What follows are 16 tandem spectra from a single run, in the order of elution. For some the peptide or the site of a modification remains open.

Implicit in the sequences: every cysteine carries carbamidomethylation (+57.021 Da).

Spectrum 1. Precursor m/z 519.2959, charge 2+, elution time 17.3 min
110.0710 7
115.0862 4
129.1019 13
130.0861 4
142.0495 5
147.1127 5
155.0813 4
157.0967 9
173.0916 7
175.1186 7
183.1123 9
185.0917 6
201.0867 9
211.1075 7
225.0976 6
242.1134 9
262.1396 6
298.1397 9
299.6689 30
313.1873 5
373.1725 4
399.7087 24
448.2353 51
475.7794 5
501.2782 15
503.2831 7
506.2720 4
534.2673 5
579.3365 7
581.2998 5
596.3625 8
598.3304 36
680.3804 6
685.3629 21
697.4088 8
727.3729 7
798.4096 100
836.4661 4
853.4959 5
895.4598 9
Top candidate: SPGVTPARPR, 90%
Organism: Mus musculus; Precursor neutral mass: 1036.577 Da
Ion assignments:
mz,ion
157.0967,a2+
242.1134,b3+
697.4088,y6+
596.3625,y5+
175.1186,y1+
579.3365,y5-NH3+
680.3804,y6-NH3+
185.0917,b2+
475.7794,y9++
853.4959,y8+
836.4661,y8-NH3+

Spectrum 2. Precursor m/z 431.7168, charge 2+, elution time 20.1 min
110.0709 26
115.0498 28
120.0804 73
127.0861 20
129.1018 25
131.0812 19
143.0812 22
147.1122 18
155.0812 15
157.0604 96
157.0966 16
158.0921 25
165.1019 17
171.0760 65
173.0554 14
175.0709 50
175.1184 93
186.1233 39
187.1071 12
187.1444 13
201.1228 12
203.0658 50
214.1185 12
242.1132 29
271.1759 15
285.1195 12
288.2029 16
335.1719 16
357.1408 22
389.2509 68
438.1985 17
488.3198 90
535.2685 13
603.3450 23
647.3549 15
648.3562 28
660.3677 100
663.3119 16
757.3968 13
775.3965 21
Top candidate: SDGDVTLR, 99%
Precursor neutral mass: 861.419 Da
Ion assignments:
mz,ion
660.3677,y6+
175.1184,y1+
488.3198,y4+
389.2509,y3+
175.0709,a2+
203.0658,b2+
158.0921,y1-NH3+
603.3450,y5+
775.3965,y7+
288.2029,y2+
271.1759,y2-NH3+
173.0554,DG internal
201.1228,VT internal

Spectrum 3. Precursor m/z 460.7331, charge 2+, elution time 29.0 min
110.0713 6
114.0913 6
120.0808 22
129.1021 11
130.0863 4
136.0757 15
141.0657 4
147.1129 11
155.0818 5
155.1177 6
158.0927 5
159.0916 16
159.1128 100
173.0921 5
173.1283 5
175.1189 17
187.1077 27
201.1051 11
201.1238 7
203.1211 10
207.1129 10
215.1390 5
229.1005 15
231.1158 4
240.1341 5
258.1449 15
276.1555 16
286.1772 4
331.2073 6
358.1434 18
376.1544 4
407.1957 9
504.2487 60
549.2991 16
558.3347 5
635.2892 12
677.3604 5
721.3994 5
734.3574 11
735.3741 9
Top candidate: SVVMPMEK, 99%
Organism: Mus musculus; Precursor neutral mass: 919.452 Da
Ion assignments:
mz,ion
159.1128,a2+
504.2487,y4+
187.1077,b2+
358.1434,PME internal
276.1555,y2+
229.1005,MP internal
258.1449,y2-H2O+
635.2892,y5+
734.3574,y6+
147.1129,y1+
129.1021,y1-H2O+
201.1051,MP-CO internal
203.1211,VM-CO internal
407.1957,y3+
231.1158,VM internal
130.0863,y1-NH3+
286.1772,b3+

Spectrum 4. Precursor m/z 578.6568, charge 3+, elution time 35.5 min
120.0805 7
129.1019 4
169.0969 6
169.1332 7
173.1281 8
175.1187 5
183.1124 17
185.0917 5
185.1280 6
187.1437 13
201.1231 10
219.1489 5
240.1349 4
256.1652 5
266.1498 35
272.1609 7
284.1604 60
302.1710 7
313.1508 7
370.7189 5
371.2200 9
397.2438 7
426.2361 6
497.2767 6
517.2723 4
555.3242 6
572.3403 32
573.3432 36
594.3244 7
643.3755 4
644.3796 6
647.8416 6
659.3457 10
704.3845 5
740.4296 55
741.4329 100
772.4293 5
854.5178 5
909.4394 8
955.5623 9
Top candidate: LAAALTAEPEPERPLR, 90%
Organism: Mus musculus; Precursor neutral mass: 1732.949 Da
Ion assignments:
mz,ion
647.8416,y11++
185.1280,b2+
497.2767,y8++
256.1652,b3+
175.1187,y1+
704.3845,y12++

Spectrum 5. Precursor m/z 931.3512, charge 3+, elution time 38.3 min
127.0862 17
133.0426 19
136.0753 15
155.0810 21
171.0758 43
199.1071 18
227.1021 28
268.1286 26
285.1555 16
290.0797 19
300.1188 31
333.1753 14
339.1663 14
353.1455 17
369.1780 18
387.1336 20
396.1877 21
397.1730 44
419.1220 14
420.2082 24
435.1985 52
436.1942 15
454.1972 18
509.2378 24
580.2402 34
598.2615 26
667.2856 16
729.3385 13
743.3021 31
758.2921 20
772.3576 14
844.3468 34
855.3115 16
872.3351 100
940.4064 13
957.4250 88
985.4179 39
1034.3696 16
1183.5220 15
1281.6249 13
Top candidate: RYDYCNIPECEEECMYCSGEK, 99%
Organism: Mus musculus; Precursor neutral mass: 2791.032 Da
Ion assignments:
mz,ion
872.3351,b6+
957.4250,a7+
435.1985,b3+
985.4179,b7+
580.2402,y5+
743.3021,y6+
598.2615,b4+
420.2082,y4+
387.1336,PEC internal
758.2921,b5+
133.0426,Imm-C(cam)
1034.3696,y8+
855.3115,b6-NH3+
136.0753,Imm-Y
333.1753,y3+
419.1220,ECE internal

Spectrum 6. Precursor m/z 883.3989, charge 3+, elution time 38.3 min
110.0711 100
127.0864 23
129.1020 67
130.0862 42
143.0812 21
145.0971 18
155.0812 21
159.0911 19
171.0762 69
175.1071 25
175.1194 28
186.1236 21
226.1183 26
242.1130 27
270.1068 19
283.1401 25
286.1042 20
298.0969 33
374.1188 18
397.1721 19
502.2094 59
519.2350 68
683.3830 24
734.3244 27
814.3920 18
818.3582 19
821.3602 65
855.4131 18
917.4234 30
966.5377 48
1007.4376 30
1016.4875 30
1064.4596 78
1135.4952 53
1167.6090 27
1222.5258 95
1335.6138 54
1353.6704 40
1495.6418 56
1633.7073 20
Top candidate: TTGGKDEEVVHCLSAGWSSQPSCR, 99%
Organism: Mus musculus; Precursor neutral mass: 2647.175 Da
Ion assignments:
mz,ion
110.0711,Imm-H
1222.5258,y11+
1064.4596,y9+
519.2350,y4+
821.3602,y7+
502.2094,y4-NH3+
1495.6418,y13+
1335.6138,y12+
1135.4952,y10+
298.0969,HC internal
917.4234,b9+
1016.4875,b10+
1007.4376,y8+
175.1194,y1+
242.1130,b3-H2O+
734.3244,y6+
226.1183,QP internal
175.1071,a2+
186.1236,GK internal
159.0911,Imm-W
818.3582,b8+
374.1188,DEE internal

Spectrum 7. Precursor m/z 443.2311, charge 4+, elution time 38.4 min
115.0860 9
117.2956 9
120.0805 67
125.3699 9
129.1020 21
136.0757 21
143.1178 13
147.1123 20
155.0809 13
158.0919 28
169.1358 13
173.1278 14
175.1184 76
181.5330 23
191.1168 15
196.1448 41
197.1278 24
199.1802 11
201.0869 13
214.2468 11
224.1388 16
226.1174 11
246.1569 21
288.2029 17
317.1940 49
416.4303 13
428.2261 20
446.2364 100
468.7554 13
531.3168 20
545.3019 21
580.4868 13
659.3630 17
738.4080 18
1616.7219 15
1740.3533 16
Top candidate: VPNSGKEEIEAAVEAAR, 90%
Organism: Mus musculus; Precursor neutral mass: 1768.895 Da
Ion assignments:
mz,ion
446.2364,y4+
175.1184,y1+
317.1940,y3+
158.0919,y1-NH3+
197.1278,b2+
545.3019,y5+
246.1569,y2+
428.2261,y4-H2O+
169.1358,a2+
201.0869,EA internal

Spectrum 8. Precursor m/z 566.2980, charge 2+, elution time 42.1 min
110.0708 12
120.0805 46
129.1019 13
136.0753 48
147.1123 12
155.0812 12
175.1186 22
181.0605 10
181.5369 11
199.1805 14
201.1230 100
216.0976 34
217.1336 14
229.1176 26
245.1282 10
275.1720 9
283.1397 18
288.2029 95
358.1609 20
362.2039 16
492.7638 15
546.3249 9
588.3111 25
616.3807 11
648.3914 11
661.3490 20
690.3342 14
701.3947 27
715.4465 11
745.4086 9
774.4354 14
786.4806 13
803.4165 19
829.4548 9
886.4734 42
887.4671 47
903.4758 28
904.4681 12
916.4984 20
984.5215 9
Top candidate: DIEIDALSQK, 99%
Organism: Mus musculus; Precursor neutral mass: 1130.581 Da
Ion assignments:
mz,ion
201.1230,a2+
903.4758,y8+
229.1176,b2+
661.3490,y6+
358.1609,b3+
362.2039,y3+
774.4354,y7+
129.1019,y1-H2O+
147.1123,y1+
275.1720,y2+
546.3249,y5+
Probable co-eluting peptide: FPGQLNADLR/2 at m/z 565.80, with y1+ 175.1186, b2+ 245.1282, y2+ 288.2029, y5+ 588.3111, y6+ 701.3947, y7+ 829.4548, y8+ 886.4734

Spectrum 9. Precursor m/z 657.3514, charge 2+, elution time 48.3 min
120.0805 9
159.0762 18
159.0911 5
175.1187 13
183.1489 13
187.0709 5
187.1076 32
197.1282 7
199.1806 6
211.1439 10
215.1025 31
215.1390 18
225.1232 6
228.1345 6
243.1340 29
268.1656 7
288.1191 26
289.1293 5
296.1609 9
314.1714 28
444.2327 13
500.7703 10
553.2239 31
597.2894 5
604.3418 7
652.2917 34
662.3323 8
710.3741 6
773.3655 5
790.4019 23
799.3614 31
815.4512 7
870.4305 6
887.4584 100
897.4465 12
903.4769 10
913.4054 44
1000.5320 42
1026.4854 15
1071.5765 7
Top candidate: DVVPLQEELSGK, 90%; or ELALPGELTQSR, 5%
Different peptides fit this precursor.
Organism: Mus musculus; Precursor neutral mass: 1312.688 Da
Ion assignments for the first candidate:
mz,ion
1000.5320,y9+
187.1076,a2+
215.1025,b2+
314.1714,b3+
790.4019,y7+
500.7703,y9++
903.4769,y8+
296.1609,b3-H2O+
662.3323,y6+
710.3741,PLQEEL internal
773.3655,y7-NH3+
597.2894,PLQEE internal
Probable co-eluting peptide: TGELNFVSCMR/2 at m/z 657.30, with b2+ 159.0762, y1+ 175.1187, b3+ 288.1191, y4+ 553.2239, y5+ 652.2917, y6+ 799.3614, y7+ 913.4054, y8+ 1026.4854

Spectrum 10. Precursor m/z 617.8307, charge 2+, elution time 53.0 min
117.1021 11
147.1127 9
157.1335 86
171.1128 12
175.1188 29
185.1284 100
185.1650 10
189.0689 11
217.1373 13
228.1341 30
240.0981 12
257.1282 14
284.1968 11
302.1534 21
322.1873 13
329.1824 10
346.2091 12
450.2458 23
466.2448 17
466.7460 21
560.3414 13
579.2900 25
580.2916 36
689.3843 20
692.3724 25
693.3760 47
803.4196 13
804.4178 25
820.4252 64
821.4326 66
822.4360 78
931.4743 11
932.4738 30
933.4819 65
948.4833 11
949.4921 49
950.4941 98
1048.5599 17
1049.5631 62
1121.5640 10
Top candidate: LGMLMETIQAK, 90%
Organism: Mus musculus; Precursor neutral mass: 1233.647 Da
Ion assignments:
mz,ion
821.4326,y7+ M+1
820.4252,y7+
302.1534,b3+
689.3843,y6+
560.3414,y5+
346.2091,y3+
171.1128,b2+
1121.5640,y10+
329.1824,y3-NH3+
147.1127,y1+
Probable co-eluting peptide: ALVQQLEQFR/2 at m/z 616.34, with y1+ 175.1188, b2+ 185.1284, b3+ 284.1968, y2+ 322.1873, y3+ 450.2458, y4+ 579.2900, y5+ 692.3724

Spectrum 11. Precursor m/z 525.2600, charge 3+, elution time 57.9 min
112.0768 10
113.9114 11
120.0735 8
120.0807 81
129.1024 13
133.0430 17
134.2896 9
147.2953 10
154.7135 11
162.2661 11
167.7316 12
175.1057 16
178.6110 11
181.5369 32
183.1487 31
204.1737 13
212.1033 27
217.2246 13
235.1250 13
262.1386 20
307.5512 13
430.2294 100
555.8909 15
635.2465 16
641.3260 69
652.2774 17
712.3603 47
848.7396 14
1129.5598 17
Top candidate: EGFFGNPLAPNPADK, 90%
Organism: Mus musculus; Precursor neutral mass: 1572.758 Da
Ion assignments:
mz,ion
430.2294,y4+
120.0807,Imm-F
641.3260,y6+
712.3603,y7+
212.1033,NP internal
262.1386,y2+
652.2774,b6+
635.2465,b6-NH3+
129.1024,y1-H2O+

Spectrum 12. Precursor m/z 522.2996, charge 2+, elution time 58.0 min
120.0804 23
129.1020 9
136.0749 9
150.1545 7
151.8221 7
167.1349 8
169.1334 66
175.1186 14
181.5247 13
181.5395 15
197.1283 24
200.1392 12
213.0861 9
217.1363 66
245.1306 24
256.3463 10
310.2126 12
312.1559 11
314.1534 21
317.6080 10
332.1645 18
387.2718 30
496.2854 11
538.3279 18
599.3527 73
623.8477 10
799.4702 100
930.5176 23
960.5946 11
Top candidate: IMSIPDVIR, 99%
Organism: Mus musculus; Precursor neutral mass: 1042.585 Da
Ion assignments:
mz,ion
799.4702,y7+
599.3527,y5+
217.1363,a2+
387.2718,y3+
245.1306,b2+
930.5176,y8+
314.1534,b3-H2O+
332.1645,b3+
175.1186,y1+
312.1559,PDV internal
213.0861,PD internal

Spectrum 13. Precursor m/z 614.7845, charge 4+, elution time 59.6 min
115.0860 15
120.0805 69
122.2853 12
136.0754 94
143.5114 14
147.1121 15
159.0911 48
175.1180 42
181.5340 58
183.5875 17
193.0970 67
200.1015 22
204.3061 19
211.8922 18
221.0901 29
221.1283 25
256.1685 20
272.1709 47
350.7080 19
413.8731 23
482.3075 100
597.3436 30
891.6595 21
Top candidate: AALAQAADCEVEQWNSDDPIPR, 60%
Precursor neutral mass: 2455.109 Da
Ion assignments:
mz,ion
482.3075,y4+
159.0911,Imm-W
272.1709,y2+
175.1180,y1+
597.3436,b7+
256.1685,b3+
115.0860,a2+

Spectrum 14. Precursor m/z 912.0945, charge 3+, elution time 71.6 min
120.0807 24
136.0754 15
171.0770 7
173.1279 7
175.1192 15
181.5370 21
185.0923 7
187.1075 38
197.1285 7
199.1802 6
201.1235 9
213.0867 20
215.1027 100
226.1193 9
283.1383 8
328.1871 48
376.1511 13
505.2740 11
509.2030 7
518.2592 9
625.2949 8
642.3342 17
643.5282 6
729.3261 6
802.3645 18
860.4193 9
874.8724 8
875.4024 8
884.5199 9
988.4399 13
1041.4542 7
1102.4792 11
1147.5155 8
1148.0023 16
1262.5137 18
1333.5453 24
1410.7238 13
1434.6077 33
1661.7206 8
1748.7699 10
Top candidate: DVLLPDYGLSNLTACNWCHGSSVR, 99%
Organism: Mus musculus; Precursor neutral mass: 2733.262 Da
Ion assignments:
mz,ion
215.1027,b2+
328.1871,b3+
187.1075,a2+
1434.6077,y12+
1333.5453,y11+
213.0867,PD internal
1262.5137,y10+
802.3645,y7+
642.3342,y6+
136.0754,Imm-Y
175.1192,y1+
988.4399,y8+
376.1511,PDY internal
505.2740,y5+
1102.4792,y9+
1748.7699,y15+
201.1235,LS internal
1661.7206,y14+
874.8724,y15++
1147.5155,y20++
625.2949,y6-NH3+
1041.4542,y18++
185.0923,PD-CO internal
173.1279,LS-CO internal

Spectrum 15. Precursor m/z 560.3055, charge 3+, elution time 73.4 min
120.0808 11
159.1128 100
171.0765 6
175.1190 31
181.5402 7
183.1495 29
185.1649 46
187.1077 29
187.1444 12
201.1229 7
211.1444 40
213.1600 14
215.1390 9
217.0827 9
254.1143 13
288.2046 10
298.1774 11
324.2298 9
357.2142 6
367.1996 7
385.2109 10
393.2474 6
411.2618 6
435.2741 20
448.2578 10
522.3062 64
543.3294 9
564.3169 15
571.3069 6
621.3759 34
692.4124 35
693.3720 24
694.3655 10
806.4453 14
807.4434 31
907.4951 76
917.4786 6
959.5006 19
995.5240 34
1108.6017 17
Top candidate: SVSSPLLSTDAVSFLR, 99%
Organism: Mus musculus; Precursor neutral mass: 1677.895 Da
Ion assignments:
mz,ion
159.1128,a2+
522.3062,y4+
211.1444,PL internal
692.4124,y6+
995.5240,y9+
621.3759,y5+
175.1190,y1+
807.4434,y7+
187.1077,b2+
183.1495,PL-CO internal
435.2741,y3+
1108.6017,y10+
120.0808,Imm-F
298.1774,SPL internal
385.2109,SSPL internal
288.2046,y2+
324.2298,PLL internal
217.0827,TD internal
201.1229,LS internal
571.3069,b6+
411.2618,SPLL internal

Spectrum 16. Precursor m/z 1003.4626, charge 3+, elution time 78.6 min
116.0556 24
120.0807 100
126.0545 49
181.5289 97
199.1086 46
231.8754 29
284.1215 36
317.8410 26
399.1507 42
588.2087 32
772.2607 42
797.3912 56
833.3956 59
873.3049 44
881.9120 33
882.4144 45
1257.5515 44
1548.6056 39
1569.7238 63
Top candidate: TPADDEEDILFPPPTLTDEDFSPFGSR, 60%
Precursor neutral mass: 3007.366 Da
Ion assignments:
mz,ion
120.0807,Imm-F
833.3956,y15++
797.3912,y7+
199.1086,b2+
882.4144,y16++ M+1
1257.5515,y11+
873.3049,b8+
399.1507,PADD internal
881.9120,y16++

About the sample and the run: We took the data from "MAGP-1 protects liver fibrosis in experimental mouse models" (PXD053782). Sample: Mus musculus. The study asks how loss of the microfibril protein MFAP-2 affects the extracellular matrix in fibrotic mouse liver. Livers from Mfap2 knockout mice and wild-type littermates, both given carbon tetrachloride (CCl4) for 8 weeks, were decellularized, and the insoluble matrisome of the scaffolds was compared by label-free proteomics. Sample details: material: liver extracellular matrix scaffold; genotype: wild type (Mfap2+/+ littermate); treatment: carbon tetrachloride (CCl4) injection; time: 8 weeks of CCl4; extract: decellularized insoluble matrix, in-solution digest. Protease used: trypsin. Setup: LTQ Orbitrap Elite, HCD.